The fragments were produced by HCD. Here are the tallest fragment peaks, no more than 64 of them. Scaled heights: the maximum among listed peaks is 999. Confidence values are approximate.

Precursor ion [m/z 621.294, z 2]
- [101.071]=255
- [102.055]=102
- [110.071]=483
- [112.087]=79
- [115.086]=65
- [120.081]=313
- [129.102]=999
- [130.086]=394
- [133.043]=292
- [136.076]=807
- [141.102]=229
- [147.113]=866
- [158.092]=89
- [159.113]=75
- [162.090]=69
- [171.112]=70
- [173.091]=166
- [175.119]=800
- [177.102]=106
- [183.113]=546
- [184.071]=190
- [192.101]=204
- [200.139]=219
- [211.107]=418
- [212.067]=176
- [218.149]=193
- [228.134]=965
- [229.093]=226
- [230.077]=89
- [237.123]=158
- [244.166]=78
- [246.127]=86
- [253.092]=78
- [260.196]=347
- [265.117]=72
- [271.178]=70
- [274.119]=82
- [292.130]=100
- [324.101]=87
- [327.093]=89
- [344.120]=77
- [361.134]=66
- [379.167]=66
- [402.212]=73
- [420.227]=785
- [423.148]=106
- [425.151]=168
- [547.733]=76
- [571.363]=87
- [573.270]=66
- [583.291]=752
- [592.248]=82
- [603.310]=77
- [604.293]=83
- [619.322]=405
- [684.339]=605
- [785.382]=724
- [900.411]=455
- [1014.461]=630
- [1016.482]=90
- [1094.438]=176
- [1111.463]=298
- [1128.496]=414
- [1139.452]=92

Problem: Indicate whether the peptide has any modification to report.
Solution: Yes, it carries carbamidomethylation on C8.

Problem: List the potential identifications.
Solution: INNDTTYC[Carbamidomethyl]IK, 0.99

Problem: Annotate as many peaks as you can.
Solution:
y1+: 147.11
y2+: 260.20
y3+: 420.23
y4+: 583.29
y5+: 684.34
y6+: 785.38
y7+: 900.41
y8+: 1014.46
y9+: 1128.50
b2+: 228.13
y1-H2O+: 129.10
y1-NH3+: 130.09
y9-NH3+: 1111.46
b2-NH3+: 211.11
a2+: 200.14
int(NN): 229.09
int(ND): 230.08
int(TY-CO): 237.12
int(C[Carbamidomethyl]I-CO): 246.13
int(TY): 265.12
int(C[Carbamidomethyl]I): 274.12
int(YC[Carbamidomethyl]): 324.10
int(NND): 344.12
int(TYC[Carbamidomethyl]): 425.15
immonium C(cam): 133.04
immonium Y: 136.08

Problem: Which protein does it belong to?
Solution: Endoribonuclease LACTB2 (LACTB2, Q53H82), residues 93 to 102.